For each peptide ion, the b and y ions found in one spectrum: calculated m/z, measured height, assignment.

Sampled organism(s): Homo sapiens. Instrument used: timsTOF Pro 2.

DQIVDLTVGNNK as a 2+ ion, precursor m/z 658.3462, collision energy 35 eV
* 432.220 [288] "y4"
* 632.336 [924] "y6"
* 745.420 [849] "y7"
* 860.447 [773] "y8"
* 959.516 [1000] "y9"
* 1072.600 [136] "y10"
* 1169.580 [136] "b11"

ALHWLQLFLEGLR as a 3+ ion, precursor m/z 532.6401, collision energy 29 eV
* 322.187 [679] "b3"
* 345.224 [476] "y3"
* 474.267 [607] "y4"
* 508.267 [750] "b4"
* 587.351 [1000] "y5"
* 621.351 [714] "b5"
* 706.396 [107] "y11(2+)"
* 734.420 [869] "y6"
* 749.409 [964] "b6"
* 847.504 [881] "y7"
* 862.493 [881] "b7"
* 1009.562 [274] "b8"

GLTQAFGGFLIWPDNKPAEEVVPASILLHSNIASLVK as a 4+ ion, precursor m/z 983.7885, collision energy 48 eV
* 359.265 [512] "y3"
* 471.256 [577] "b5"
* 484.780 [729] "y9(2+)"
* 517.334 [288] "y5"
* 541.322 [565] "y10(2+)"
* 597.864 [447] "y11(2+)"
* 618.325 [318] "b6"
* 654.406 [735] "y12(2+)"
* 675.346 [353] "b7"
* 732.367 [312] "b8"
* 744.461 [276] "y7"
* 781.967 [529] "y15(2+)"
* 831.493 [453] "y8"
* 831.501 [318] "y16(2+)"
* 873.454 [477] "b16(2+)"
* 879.436 [477] "b9"
* 945.557 [559] "y18(2+)"
* 957.499 [129] "b18(2+)"
* 968.552 [1000] "y9"
* 992.520 [453] "b10"
* 1045.596 [535] "y20(2+)"
* 1081.636 [259] "y10"
* 1086.542 [635] "b20(2+)"
* 1094.123 [482] "y21(2+)"
* 1105.604 [482] "b11"
* 1158.170 [547] "y22(2+)"
* 1194.720 [612] "y11"
* 1291.683 [917] "b12"
* 1321.232 [647] "y25(2+)"
* 1414.271 [400] "y26(2+)"
* 1465.874 [241] "y14"
* 1482.797 [177] "b28(2+)"
* 1503.763 [76] "b14"
* 1551.327 [53] "b29(2+)"
* 1562.927 [141] "y15"
* 1657.911 [53] "y31(2+)"

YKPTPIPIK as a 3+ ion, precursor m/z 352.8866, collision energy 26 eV
* 147.113 [87] "y1"
* 260.197 [874] "y2"
* 292.166 [543] "b2"
* 357.250 [1000] "y3"
* 389.218 [184] "b3"
* 490.266 [650] "b4"
* 765.487 [796] "y7"

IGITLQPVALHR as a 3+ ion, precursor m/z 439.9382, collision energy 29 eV
* 298.187 [1000] "y5(2+)"
* 385.245 [424] "b4"
* 425.262 [369] "y3"
* 496.299 [465] "y4"
* 498.329 [424] "b5"
* 595.367 [359] "y5"
* 626.387 [268] "b6"
* 692.420 [606] "y6"
* 820.479 [354] "y7"
* 933.563 [101] "y8"

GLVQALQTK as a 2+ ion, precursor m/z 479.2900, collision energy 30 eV
* 248.160 [95] "y2"
* 270.181 [126] "b3"
* 376.219 [172] "y3"
* 398.240 [99] "b4"
* 469.277 [109] "b5"
* 489.303 [145] "y4"
* 560.340 [925] "y5"
* 582.361 [39] "b6"
* 688.399 [1000] "y6"
* 787.467 [497] "y7"
* 811.467 [72] "b8"

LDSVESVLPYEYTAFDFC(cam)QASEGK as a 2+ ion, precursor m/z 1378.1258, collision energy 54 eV
* 491.246 [434] "y5"
* 544.261 [621] "b5"
* 619.305 [367] "y6"
* 631.293 [470] "b6"
* 730.362 [464] "b7"
* 843.446 [1000] "b8"
* 926.404 [54] "y8"
* 940.499 [319] "b9"
* 1041.431 [385] "y9"
* 1188.499 [253] "y10"
* 1395.668 [446] "b12"
* 1523.647 [60] "y13"

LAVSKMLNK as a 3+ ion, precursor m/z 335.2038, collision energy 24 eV
* 317.191 [403] "y5(2+)"
* 360.707 [577] "y6(2+)"
* 371.229 [37] "b4"
* 410.241 [560] "y7(2+)"
* 445.760 [328] "y8(2+)"
* 505.280 [195] "y4"
* 633.375 [390] "y5"
* 720.407 [1000] "y6"
* 819.476 [228] "y7"